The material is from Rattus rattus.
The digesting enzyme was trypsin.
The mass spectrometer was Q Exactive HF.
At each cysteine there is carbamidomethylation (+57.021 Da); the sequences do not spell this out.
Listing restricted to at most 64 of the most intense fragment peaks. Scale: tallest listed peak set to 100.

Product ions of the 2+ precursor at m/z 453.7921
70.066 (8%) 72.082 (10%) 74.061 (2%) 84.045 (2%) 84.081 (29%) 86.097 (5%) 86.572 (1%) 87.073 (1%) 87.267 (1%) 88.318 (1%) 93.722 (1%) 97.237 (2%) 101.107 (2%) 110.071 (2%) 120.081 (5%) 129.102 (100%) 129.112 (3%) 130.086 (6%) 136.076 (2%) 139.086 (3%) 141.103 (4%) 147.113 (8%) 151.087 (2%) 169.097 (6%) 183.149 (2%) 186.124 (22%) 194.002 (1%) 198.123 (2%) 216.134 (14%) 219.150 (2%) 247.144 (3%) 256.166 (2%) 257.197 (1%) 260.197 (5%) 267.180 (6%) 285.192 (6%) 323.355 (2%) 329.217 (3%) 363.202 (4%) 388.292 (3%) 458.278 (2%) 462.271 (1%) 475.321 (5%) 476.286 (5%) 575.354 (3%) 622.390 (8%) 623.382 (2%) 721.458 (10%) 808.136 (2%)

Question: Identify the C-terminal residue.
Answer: K (lysine).

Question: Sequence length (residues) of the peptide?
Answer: A total of 8 residues.

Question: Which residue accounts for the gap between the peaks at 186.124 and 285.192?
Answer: Difference 99.068, in line with valine (V) (residue mass 99.068).

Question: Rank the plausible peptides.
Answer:
- GKVFSKLK: 99%

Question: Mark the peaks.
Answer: imm. V = 72.082, imm. K-NH3 = 84.081, imm. L/I = 86.097, imm. K = 101.107, imm. F = 120.081, y1-H2O = 129.102, y1-NH3 = 130.086, y1 = 147.113, b2-NH3 = 169.097, b2 = 186.124, a3 = 257.197, y2 = 260.197, b3-H2O = 267.180, b3 = 285.192, int SKL = 329.217, int FSK = 363.202, y3 = 388.292, int KVFS = 462.271, y4 = 475.321, int FSKL = 476.286, y5 = 622.390, y6 = 721.458

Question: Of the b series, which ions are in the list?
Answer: b2 and b3.

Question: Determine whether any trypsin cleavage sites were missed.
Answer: 2, on the C-terminal side of K2 and K6.

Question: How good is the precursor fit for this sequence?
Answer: The mass error is -0.2 ppm, as the calculated m/z is 453.7922.